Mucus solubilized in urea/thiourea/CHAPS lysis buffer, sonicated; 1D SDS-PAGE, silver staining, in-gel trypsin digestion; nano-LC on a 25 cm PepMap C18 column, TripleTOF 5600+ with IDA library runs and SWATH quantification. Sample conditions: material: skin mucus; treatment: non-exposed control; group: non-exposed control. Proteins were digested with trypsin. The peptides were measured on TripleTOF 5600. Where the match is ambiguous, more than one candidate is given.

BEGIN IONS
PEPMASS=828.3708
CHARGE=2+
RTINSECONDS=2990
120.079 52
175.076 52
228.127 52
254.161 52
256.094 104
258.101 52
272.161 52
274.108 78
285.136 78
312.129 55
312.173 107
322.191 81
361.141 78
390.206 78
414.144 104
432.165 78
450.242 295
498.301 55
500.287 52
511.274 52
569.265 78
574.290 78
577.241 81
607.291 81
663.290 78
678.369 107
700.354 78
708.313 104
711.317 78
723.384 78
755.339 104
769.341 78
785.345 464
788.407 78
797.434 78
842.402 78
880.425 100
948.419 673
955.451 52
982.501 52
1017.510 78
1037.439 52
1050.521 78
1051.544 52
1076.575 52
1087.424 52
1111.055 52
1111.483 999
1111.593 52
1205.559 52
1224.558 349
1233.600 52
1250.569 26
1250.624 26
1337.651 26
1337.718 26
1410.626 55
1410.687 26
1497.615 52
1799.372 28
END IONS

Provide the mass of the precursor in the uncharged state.
Computed: 1654.727 Da. Method: (m/z − 1.00728) × 2.

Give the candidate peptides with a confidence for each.
ASSGEIYYGYDGAFR
Estimated confidence: 99%

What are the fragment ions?
ion	m/z
y_9+	1111.483
y_8+	948.419
y_7+	785.345
y_10+	1224.558
y_4+	450.242
b_7+	708.313
y_2+	322.191
b_5+	432.165
y_6-NH3+	711.317
y_12+	1410.626
imm. F	120.079

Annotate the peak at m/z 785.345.
The peak at m/z 785.345 is the ion y_7+, which here means the last 7 residues (GYDGAFR), charge 1+.

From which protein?
Serotransferrin (A0A8C1Y1W7), residues 504 to 518 (other genes whose proteins hold it: 20).

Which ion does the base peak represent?
m/z 1111.483 is y_9+: the last 9 residues (YYGYDGAFR), charge 1+.

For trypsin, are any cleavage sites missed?
No site was missed.